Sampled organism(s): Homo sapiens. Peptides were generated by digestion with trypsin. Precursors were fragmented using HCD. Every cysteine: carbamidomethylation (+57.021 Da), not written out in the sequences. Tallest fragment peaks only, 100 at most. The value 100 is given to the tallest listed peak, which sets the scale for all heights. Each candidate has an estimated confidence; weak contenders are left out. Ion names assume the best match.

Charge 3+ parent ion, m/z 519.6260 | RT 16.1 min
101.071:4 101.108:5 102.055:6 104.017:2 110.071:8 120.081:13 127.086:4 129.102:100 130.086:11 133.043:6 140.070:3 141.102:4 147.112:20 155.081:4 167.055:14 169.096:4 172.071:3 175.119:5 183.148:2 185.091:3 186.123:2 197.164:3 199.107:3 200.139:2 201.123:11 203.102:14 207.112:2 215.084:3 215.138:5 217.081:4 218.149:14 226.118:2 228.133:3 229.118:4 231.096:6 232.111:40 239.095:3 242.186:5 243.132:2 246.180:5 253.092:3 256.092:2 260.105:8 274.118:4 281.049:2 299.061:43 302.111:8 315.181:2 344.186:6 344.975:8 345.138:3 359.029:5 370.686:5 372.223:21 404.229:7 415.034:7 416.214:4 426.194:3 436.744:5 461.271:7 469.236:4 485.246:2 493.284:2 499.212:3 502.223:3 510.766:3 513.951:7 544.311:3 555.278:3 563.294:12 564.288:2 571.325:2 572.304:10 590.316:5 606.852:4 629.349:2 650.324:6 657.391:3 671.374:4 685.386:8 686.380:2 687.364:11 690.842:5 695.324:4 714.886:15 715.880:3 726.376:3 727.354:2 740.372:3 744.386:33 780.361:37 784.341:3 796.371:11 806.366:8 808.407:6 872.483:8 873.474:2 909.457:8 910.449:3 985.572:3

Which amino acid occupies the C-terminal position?
Lysine [K].

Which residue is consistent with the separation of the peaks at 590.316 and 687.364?
The two peaks differ by 97.048; this matches proline (P), residue mass 97.053.

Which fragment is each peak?
147.112 [y1 +K]; 246.180 [y2 +V]; 461.271 [y4 +SQ]; 590.316 [y5 +E]; 687.364 [y6 +P]; 344.186 [y6++]; 744.386 [y7 +G]; 872.483 [y8 +K]; 436.744 [y8++]; 985.572 [y9 +L]; 493.284 [y9++]; 571.325 [y11++ +GV]; 606.852 [y12++ +A]; 671.374 [y13++ +E]; 714.886 [y14++ +S]; 416.214 [b4]; 572.304 [b6 +GV]; 685.386 [b7 +L]; 129.102 [y1-H2O]; 130.086 [y1-NH3]; 726.376 [y7-H2O]; 727.354 [y7-NH3]; 199.107 [b2-NH3]; 555.278 [b6-NH3]; 101.108 [a1]; 544.311 [a6]; 657.391 [a7]; 513.951 [p-NH3+++]; 228.133 [AGV internal]; 345.138 [ESQ internal]; 101.071 [imm Q]; 102.055 [imm E]

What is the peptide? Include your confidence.
1) KSEAGVLKGPESQVK - 99%

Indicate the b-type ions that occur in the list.
b4, b6 and b7.